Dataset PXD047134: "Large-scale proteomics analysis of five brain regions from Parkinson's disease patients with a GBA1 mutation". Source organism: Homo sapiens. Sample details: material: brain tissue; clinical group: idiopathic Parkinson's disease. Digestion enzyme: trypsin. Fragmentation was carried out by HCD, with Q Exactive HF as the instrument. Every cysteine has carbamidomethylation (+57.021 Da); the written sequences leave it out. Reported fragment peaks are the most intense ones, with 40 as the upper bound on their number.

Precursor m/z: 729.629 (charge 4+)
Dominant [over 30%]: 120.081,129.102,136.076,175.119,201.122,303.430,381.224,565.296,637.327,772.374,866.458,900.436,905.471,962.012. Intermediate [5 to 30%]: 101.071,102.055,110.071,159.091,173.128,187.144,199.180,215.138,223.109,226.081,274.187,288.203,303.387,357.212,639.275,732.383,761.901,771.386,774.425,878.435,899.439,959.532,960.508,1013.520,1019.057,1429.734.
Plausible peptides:
  ENEGFGFVIISSLNRPESGSTITVPHK	possible
Precursor neutral mass: 2914.487 Da
What each peak is: a_1 = 102.06 | Imm-H = 110.07 | Imm-F = 120.08 | y_1-H2O = 129.10 | b_2-H2O = 226.08 | y_3 = 381.22 | y_14(2+) = 761.90 | y_17(2+) = 905.47 | y_18(2+) = 962.01